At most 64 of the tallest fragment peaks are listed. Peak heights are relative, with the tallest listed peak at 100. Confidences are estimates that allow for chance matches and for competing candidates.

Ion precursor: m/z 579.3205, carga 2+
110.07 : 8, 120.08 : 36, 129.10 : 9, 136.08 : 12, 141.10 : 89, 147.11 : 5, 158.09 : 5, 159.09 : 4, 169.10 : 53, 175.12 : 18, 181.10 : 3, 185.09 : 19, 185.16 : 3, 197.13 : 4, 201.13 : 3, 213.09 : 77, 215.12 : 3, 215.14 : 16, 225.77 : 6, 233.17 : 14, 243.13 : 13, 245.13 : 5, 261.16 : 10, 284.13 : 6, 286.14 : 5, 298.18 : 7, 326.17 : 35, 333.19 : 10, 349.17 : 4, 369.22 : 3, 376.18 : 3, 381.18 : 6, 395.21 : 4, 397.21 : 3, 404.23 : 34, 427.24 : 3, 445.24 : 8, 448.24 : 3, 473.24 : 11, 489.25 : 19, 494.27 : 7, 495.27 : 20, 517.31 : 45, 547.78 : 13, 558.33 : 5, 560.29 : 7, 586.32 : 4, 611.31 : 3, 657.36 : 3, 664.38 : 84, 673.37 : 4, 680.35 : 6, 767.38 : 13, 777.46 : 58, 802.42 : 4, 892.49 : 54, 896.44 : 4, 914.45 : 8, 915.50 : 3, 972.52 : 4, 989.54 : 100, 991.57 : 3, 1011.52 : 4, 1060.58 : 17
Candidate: PAPDIFLAASR
Confidence: near certain
Backbone bonds with an ion: 9 of 10
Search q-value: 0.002
Assignments: 120.08 (imm F), 141.10 (a(2)), 158.09 (y(1)-17), 169.10 (b(2)), 175.12 (y(1)), 185.09 (PD-28 internal), 213.09 (PD internal), 233.17 (IF-28 internal), 245.13 (y(2)-17), 261.16 (IF internal), 284.13 (APD internal), 326.17 (PDI internal), 333.19 (y(3)), 381.18 (b(4)), 397.21 (APDI internal), 404.23 (y(4)), 473.24 (PDIF internal), 495.27 (y(9)^2), 517.31 (y(5)), 586.32 (PDIFL internal), 657.36 (PDIFLA internal), 664.38 (y(6)), 777.46 (y(7)), 892.49 (y(8)), 972.52 (y(9)-17), 989.54 (y(9)), 1060.58 (y(10))

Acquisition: The proteins were cleaved with trypsin. Fragmentation by HCD.